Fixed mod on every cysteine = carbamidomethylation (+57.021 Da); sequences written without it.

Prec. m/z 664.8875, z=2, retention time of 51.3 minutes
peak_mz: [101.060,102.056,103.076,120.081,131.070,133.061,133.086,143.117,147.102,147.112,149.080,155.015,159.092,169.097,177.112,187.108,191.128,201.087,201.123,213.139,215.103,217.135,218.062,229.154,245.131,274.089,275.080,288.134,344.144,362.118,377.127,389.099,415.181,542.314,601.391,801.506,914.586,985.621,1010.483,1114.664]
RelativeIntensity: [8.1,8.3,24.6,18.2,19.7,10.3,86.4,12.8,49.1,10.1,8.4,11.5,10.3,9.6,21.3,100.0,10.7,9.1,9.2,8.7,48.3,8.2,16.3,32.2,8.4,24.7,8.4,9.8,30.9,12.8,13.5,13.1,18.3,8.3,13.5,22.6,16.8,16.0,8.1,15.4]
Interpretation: DVEALSIIDLIK
Conf.: 99%
Modifications: none | Theoretical neutral mass: 1327.7599 Da | Error: +0.4 ppm | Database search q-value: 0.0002
Peak identities: 147.112 [y1], 601.391 [y5], 801.506 [y7], 914.586 [y8], 985.621 [y9], 1114.664 [y10], 215.103 [b2], 344.144 [b3], 415.181 [b4], 187.108 [a2], 102.056 [immonium E]

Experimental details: The proteins underwent trypsin digestion. The instrument in this experiment was Q Exactive HF; ions were fragmented by HCD.